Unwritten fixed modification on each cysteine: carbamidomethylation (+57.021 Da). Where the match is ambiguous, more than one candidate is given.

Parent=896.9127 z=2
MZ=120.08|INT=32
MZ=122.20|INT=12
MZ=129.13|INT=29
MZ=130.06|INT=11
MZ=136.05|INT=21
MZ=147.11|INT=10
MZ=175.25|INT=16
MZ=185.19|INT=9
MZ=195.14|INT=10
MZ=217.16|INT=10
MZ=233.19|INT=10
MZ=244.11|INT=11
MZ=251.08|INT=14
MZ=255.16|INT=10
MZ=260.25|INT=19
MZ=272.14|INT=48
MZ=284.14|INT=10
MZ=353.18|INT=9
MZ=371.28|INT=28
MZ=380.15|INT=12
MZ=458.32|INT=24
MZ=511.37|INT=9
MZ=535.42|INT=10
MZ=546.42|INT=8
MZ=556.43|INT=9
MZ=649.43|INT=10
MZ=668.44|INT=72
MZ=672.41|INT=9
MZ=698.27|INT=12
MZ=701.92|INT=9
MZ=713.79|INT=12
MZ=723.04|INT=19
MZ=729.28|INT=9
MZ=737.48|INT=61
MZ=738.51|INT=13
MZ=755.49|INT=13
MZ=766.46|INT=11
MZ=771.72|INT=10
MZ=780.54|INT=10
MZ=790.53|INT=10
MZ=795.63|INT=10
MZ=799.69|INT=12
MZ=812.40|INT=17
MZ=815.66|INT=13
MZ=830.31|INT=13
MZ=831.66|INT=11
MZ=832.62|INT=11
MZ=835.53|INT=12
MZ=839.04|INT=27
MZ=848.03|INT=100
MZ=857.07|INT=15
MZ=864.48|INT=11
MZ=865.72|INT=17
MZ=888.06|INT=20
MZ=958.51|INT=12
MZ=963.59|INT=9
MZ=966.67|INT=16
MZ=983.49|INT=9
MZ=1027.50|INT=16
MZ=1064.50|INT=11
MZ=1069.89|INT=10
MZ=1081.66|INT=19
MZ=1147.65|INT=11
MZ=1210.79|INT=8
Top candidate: YSFSEDTKS(+79.97)PLSVPR
Confidence: very high, 99%
Theoretical neutral mass: 1791.8080 Da | Mass error: +1.6 ppm | Share of listed intensity explained: 59% | Backbone bonds with an ion: 9 of 14 | Observed mass: 1791.811 Da | Residues whose order the peaks leave open: Y1-S2, F3-D6, P10-L11
Assignments:
175.25	y1 +R
272.14	y2 +P
371.28	y3 +V
458.32	y4 +S
668.44	y6 +PL
835.53	y7 +S(+79.97)
963.59	y8 +K
1064.50	y9 +T
251.08	b2 +YS
729.28	b6
830.31	b7 +T
958.51	b8 +K
255.16	y2-NH3
353.18	y3-H2O
737.48	y7-H3PO4
966.67	y9-H3PO4
1081.66	y10-H3PO4
723.04	y13-H3PO4++
766.46	y14-H3PO4++
233.19	b2-H2O
380.15	b3-H2O
812.40	b7-H2O
1027.50	b9-H3PO4
848.03	precursor-H3PO4++
888.06	precursor-H2O++
120.08	imm(F)
738.51	y7-H3PO4 iso1

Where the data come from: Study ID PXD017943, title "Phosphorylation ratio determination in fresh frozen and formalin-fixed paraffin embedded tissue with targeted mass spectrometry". Species of origin: Homo sapiens. Recorded for this sample: material: formalin-fixed paraffin-embedded brain tissue; clinical group: glioblastoma multiforme. MS instrument: Orbitrap Fusion Lumos. Fragments were measured at unit resolution, so match them within 0.5 m/z.